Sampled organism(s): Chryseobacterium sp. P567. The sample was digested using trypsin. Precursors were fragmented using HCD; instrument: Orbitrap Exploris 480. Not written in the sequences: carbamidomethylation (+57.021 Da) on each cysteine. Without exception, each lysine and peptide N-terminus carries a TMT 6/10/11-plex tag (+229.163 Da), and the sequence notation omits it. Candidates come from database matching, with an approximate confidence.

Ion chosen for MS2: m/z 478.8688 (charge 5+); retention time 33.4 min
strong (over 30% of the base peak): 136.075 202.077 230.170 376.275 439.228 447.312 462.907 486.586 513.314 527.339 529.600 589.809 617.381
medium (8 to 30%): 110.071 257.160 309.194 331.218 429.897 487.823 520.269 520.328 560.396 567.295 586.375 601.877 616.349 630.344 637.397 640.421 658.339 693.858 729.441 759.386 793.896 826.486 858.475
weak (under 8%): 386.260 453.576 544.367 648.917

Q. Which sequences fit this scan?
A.
1. SKEEMDHAAELMIAK | 90%

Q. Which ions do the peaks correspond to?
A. 110.071 (H immonium); 230.170 (whole tag); 376.275 (y(1)); 439.228 (b(7)+++); 447.312 (y(2)); 462.907 (b(8)+++); 486.586 (b(9)+++); 529.600 (b(10)+++); 560.396 (y(3)); 567.295 (b(11)+++); 589.809 (b(6)++); 616.349 (internal KEE); 658.339 (b(7)++); 693.858 (b(8)++); 793.896 (b(10)++)